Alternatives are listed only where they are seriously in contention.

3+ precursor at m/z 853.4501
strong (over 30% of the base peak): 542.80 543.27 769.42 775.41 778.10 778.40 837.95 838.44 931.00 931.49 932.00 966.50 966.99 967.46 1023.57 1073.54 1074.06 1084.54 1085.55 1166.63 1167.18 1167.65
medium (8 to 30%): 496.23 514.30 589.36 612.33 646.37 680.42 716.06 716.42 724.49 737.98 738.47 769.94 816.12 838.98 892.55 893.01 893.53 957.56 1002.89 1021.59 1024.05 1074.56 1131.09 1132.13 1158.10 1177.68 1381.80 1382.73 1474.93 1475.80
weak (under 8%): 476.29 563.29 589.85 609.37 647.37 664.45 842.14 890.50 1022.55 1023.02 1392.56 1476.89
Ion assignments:
ion	m/z
y6	646.37
y7 +E	775.41
y8 +D	890.50
y10 +PP	1084.54
y10(2+)	542.80
y13 +PSL	1381.80
y14(2+) +R	769.42
y15(2+) +H	837.95
y16(2+) +W	931.00
y17(2+) +A	966.50
y18(2+) +L	1023.02
y19(2+) +T	1073.54
y19(3+)	716.06
y20(2+) +D	1131.09
y21(2+) +A	1166.63
y21(3+)	778.40
y22(3+) +L	816.12
b5	514.30
b9	1021.59
b10 +R	1177.68
b10(2+)	589.36
b13 +PSL	1474.93
b13(2+)	737.98
b16(2+) +PPD	892.55
b5-H2O	496.23
b6-H2O	609.37
b7-H2O	680.42
b9 13C	1022.55
y10 13C	1085.55
y13 13C	1382.73
Candidate: LLADTLAWHRPSLPPDEAGLTER (99%)
Modifications: none; Molecular formula: C114H180N32O35; Precursor error: -0.2 ppm; Bonds covered: 14 of 22; Residues the ladder does not order: P11-L13, A18-R23

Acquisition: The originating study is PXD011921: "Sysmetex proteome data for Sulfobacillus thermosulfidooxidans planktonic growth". Part of a biomining project studying planktonic and biofilm cells of acidophilic bacteria during bioleaching of chalcopyrite, with single and mixed species cultures and different inoculation orders. This dataset covers the proteome of planktonic Sulfobacillus thermosulfidooxidans cells. Proteolytic enzyme: trypsin. Acquired on LTQ Orbitrap Elite. Expect fragment mass errors of up to 0.5 m/z.